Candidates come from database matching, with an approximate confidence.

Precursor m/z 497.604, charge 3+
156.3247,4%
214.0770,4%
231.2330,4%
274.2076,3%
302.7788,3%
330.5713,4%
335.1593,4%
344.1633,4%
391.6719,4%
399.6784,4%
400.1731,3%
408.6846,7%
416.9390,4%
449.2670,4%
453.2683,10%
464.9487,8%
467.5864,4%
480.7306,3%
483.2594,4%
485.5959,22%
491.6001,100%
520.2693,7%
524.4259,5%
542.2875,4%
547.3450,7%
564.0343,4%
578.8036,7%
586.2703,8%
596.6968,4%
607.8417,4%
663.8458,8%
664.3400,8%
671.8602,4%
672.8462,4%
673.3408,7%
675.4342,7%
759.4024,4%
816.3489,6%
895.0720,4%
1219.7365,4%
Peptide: REYHTEKLVTSK
Match probability: 99%
Bond coverage: 6 of 11; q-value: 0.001; Protein: Fibrinogen alpha chain (FGA, P02671); Precursor neutral mass: 1489.790 Da
Fragment matches:
335.1593 → b5-18^2+
344.1633 → b5^2+
399.6784 → b6-18^2+
400.1731 → b6-17^2+
408.6846 → b6^2+
453.2683 → y8^2+
491.6001 → p-18^3+
520.2693 → b8-18^2+
547.3450 → y5
578.8036 → b9^2+
586.2703 → b4
663.8458 → b11-18^2+
664.3400 → b11-17^2+
672.8462 → b11^2+
675.4342 → y6
816.3489 → b6

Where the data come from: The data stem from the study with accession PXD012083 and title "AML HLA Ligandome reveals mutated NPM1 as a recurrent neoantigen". The biological material was derived from Homo sapiens. Conditions of this sample: material: peripheral blood mononuclear cells; clinical group: acute myeloid leukemia; extract: HLA-bound peptides (immunoprecipitation). No protease step here; the peptides were measured undigested. For these spectra the fragmentation method was CID.